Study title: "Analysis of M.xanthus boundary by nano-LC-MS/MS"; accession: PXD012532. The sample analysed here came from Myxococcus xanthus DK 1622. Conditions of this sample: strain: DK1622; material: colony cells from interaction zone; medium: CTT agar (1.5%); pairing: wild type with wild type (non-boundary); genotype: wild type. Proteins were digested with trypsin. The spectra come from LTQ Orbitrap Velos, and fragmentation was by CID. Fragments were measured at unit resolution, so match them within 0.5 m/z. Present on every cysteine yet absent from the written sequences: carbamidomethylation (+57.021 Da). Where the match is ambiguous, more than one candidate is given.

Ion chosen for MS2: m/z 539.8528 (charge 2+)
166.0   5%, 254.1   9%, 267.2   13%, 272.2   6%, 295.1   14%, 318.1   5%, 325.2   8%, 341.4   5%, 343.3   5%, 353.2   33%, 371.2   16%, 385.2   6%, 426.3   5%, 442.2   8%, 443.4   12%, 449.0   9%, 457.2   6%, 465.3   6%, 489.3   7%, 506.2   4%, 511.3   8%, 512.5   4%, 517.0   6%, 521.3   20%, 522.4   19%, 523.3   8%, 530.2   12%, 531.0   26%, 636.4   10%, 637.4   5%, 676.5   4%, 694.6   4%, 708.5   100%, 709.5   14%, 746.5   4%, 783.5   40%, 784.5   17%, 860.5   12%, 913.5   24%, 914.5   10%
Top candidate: GLTVPLLPLR
Conf.: 0.90
Elemental formula: C51H91N13O12
Theoretical neutral mass: 1077.6910 Da
Mass error: +0.0 ppm
Share of listed intensity explained: 44%
Backbone bonds with an ion: 4 of 9
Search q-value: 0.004
Neutral mass: 1077.691 Da
Residues whose order the peaks leave open: L2-T3, P5-L7, P8-R10
Annotated peaks: 254.1 [b3-H2O] | 272.2 [b3] | 343.3 [a4] | 353.2 [b4-H2O] | 371.2 [b4] | 385.2 [y3] | 511.3 [y9++] | 531.0 [prec-H2O++] | 676.5 [b7-H2O] | 694.6 [b7] | 708.5 [y6] | 709.5 [y6 isotope]